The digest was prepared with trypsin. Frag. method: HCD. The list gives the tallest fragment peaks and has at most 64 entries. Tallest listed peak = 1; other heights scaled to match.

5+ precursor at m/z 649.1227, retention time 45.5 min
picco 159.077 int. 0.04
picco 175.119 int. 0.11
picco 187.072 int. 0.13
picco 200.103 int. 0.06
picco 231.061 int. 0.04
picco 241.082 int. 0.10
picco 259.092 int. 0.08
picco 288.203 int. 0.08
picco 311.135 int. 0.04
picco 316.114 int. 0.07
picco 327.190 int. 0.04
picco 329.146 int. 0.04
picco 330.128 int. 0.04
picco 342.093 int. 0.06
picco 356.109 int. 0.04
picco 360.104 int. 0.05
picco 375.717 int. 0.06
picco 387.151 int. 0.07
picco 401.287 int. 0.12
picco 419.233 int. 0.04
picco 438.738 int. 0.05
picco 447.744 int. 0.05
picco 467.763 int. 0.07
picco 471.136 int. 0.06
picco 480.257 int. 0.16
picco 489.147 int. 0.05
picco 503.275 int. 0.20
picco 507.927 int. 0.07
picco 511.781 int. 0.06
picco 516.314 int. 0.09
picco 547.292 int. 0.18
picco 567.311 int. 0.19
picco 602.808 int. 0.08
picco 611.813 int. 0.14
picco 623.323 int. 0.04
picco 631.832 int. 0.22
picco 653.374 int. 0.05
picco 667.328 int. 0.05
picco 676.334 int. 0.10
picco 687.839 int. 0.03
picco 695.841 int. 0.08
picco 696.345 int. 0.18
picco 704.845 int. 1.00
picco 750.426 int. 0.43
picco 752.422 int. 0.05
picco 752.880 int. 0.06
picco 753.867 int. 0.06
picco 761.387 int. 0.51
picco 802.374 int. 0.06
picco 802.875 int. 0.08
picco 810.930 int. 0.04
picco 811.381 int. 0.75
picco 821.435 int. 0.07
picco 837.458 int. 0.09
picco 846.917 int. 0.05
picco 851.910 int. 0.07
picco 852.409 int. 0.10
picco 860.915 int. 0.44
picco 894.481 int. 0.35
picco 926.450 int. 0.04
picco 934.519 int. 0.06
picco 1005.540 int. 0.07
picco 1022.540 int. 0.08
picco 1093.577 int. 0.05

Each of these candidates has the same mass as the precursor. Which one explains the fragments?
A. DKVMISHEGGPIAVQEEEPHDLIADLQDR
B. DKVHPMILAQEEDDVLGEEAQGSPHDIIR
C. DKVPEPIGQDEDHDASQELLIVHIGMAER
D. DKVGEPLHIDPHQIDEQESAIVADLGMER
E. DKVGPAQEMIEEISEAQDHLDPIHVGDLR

Answer: B (DKVHPMILAQEEDDVLGEEAQGSPHDIIR).

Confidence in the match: confident, 99%
Peak annotations:
- 159.08: internal GE-CO
- 175.12: y1
- 187.07: internal GE
- 200.10: internal AQ
- 231.06: internal DD
- 241.08: internal EE-H2O
- 259.09: internal EE
- 288.20: y2
- 311.14: internal AQE-H2O
- 316.11: internal GEE
- 327.19: y5²⁺
- 329.15: internal AQE
- 330.13: internal DDV
- 342.09: internal EDD-H2O
- 360.10: internal EDD
- 375.72: y6²⁺
- 387.15: internal QEE
- 401.29: y3
- 419.23: y7²⁺
- 438.74: y8-H2O²⁺
- 447.74: y8²⁺
- 467.76: b8²⁺
- 480.26: b4
- 489.15: internal EEDD
- 507.93: y14³⁺
- 516.31: y4
- 547.29: y10²⁺
- 567.31: b10²⁺
- 602.81: y11-H2O²⁺
- 611.81: y11²⁺
- 623.32: b11-NH3²⁺
- 631.83: b11²⁺
- 653.37: y5
- 667.33: y12-H2O²⁺
- 676.33: y12²⁺
- 687.84: b12-NH3²⁺
- 695.84: y13-H2O²⁺
- 704.85: y13²⁺
- 750.43: y6
- 752.88: y14-NH3²⁺
- 753.87: b13²⁺
- 761.39: y14²⁺
- 802.88: b14-NH3²⁺
- 811.38: b14²⁺
- 821.44: b7
- 837.46: y7
- 851.91: b15-H2O²⁺
- 852.41: b15-NH3²⁺
- 860.92: b15²⁺
- 894.48: y8
- 934.52: b8
- 1022.54: y9
- 1093.58: y10